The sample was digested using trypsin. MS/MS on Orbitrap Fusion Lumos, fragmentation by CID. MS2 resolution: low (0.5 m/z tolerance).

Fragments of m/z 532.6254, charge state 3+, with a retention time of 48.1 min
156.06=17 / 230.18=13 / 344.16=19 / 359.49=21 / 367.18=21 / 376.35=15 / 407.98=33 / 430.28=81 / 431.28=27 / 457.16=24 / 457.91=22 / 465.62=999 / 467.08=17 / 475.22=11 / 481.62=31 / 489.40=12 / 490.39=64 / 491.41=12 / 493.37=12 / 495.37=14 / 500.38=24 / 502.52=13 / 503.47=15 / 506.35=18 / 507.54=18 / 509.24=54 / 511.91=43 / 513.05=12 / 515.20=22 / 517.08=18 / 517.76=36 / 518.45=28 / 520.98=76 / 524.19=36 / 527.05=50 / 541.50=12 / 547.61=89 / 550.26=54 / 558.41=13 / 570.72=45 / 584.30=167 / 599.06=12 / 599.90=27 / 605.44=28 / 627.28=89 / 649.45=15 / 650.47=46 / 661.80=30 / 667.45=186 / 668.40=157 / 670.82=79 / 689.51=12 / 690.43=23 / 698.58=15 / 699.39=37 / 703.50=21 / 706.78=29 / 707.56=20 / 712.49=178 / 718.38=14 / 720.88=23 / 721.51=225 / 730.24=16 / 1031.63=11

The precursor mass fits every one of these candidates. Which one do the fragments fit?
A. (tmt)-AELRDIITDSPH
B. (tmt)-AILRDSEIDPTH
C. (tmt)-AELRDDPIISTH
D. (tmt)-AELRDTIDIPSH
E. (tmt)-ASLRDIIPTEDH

Answer: C
The b and y ions that match come to 8 for A, 6 for B, 14 for C, 9 for D and 3 for E.

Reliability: very strong
Peak labels:
407.98	b5++
430.28	b2
431.28	b2 isotope
457.16	y4
465.62	b6++
584.30	y10++
627.28	b9++
667.45	y6
699.39	b4
720.88	b11++